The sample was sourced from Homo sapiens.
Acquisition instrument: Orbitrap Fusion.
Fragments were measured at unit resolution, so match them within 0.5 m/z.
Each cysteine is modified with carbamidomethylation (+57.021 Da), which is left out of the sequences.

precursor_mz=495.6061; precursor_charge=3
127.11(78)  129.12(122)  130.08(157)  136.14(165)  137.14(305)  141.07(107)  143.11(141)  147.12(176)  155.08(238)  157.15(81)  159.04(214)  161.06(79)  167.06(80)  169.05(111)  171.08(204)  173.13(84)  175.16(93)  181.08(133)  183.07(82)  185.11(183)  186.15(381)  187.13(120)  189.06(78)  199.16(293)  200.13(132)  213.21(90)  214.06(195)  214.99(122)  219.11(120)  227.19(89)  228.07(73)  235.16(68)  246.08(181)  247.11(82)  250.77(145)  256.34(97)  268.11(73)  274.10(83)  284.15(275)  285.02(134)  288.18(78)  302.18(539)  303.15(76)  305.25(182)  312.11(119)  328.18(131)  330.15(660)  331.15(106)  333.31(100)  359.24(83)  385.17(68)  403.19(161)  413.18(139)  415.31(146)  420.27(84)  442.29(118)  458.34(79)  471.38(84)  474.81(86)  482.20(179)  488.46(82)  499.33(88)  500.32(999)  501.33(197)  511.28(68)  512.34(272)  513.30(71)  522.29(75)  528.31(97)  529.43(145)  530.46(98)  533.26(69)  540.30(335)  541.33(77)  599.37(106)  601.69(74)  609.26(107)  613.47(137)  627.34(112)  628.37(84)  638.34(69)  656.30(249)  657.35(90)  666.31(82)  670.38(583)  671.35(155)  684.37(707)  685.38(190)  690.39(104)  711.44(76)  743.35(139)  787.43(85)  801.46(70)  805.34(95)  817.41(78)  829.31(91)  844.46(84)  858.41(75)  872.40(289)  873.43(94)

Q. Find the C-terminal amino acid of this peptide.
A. Lysine, written K.

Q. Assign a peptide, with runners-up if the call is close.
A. R[Label:13C(6)15N(4)]YPLSGMGLPTFK[Label:13C(6)15N(2)], probability 0.99

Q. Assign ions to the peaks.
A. Y immonium 136.14 | y_1-18 137.14 | y_1 155.08 | b_3^2 214.06 | y_2-18 284.15 | y_2 302.18 | b_2-18 312.11 | b_2 330.15 | y_3-18 385.17 | y_3 403.19 | y_4 500.32 | y_4 isotope 501.33 | b_4-18 522.29 | b_4 540.30 | b_4 isotope 541.33 | y_5 613.47 | b_5 627.34 | b_6-18 or b_12^2 666.31 | y_6 670.38 | y_6 isotope 671.35 | b_6 684.37 | b_6 isotope 685.38 | y_7 801.46 | y_8 858.41 | b_8 872.40 | b_8 isotope 873.43

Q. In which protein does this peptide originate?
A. Alkyldihydroxyacetonephosphate synthase, peroxisomal (AGPS, O00116), residues 117 to 129.